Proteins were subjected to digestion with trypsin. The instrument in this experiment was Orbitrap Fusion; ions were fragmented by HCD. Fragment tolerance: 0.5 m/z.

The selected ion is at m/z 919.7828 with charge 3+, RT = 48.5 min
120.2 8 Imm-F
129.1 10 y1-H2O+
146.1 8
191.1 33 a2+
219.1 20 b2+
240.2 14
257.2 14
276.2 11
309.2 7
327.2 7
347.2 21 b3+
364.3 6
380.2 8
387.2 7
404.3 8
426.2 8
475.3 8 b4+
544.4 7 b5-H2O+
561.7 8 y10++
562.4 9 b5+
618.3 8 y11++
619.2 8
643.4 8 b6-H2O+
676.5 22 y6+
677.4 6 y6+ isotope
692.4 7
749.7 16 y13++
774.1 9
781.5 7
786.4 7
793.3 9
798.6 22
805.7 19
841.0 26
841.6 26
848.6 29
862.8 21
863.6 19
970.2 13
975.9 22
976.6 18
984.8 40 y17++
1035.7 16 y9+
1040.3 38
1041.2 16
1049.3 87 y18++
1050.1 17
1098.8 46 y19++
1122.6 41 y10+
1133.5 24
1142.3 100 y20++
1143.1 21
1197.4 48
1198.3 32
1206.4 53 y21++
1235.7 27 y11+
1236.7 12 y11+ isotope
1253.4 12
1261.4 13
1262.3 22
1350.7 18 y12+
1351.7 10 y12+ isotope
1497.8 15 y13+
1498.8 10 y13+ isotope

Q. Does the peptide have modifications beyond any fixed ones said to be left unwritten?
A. None.

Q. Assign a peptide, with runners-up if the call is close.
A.
* AFQQSVEQDNLFDISTEEGSTKRK (confidence 99%)

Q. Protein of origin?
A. Protein RRP5 homolog (PDCD11, Q14690), residues 22 to 45.

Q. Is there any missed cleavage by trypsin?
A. Yes, 2; the enzyme did not cut after K22 and R23.

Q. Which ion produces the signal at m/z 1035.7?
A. m/z 1035.7 corresponds to y9+, i.e. the last 9 residues (TEEGSTKRK), charge 1+.

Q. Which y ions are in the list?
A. y6, y9, y10, y11, y12, y13, y17, y18, y19, y20 and y21.